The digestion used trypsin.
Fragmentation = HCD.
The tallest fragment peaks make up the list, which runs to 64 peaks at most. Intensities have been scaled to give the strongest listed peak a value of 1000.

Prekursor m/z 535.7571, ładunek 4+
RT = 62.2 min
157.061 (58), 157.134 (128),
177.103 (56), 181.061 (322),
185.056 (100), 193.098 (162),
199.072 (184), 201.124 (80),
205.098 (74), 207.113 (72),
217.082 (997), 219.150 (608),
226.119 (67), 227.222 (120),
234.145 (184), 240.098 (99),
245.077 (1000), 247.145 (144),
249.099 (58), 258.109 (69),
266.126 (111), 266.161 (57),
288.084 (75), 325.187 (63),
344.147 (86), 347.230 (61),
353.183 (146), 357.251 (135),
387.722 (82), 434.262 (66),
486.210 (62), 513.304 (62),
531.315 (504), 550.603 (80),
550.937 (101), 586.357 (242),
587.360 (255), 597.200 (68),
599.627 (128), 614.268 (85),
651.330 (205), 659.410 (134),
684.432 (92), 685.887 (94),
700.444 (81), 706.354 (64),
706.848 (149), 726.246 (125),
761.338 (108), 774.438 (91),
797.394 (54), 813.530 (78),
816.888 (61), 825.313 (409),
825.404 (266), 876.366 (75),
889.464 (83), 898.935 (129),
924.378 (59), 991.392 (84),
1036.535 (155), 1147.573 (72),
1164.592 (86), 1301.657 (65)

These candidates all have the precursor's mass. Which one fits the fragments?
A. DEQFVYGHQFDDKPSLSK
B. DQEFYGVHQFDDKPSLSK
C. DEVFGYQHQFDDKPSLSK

Answer: C, DEVFGYQHQFDDKPSLSK. Matches (b and y ions) = 14 for A, 13 for B and 19 for C.

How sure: firm
Fragment matches: {"177.103": "int. FG-CO", "201.124": "int. SL", "205.098": "int. FG", "217.082": "a2", "219.150": "int. VF-CO", "234.145": "y2", "245.077": "b2", "247.145": "int. VF", "266.126": "int. QH", "266.161": "y5++", "344.147": "b3", "347.230": "y3", "387.722": "y7++", "434.262": "y4", "486.210": "int. GYQH", "513.304": "y5-H2O", "531.315": "y5", "550.603": "y14+++", "550.937": "y14+++ isotope", "599.627": "y15+++", "651.330": "y11++", "659.410": "y6", "706.354": "y12-H2O++", "706.848": "y12-NH3++", "774.438": "y7", "816.888": "y14-NH3++", "825.404": "y14++", "889.464": "y8", "898.935": "y15++", "1036.535": "y9", "1147.573": "y10-NH3", "1164.592": "y10", "1301.657": "y11"}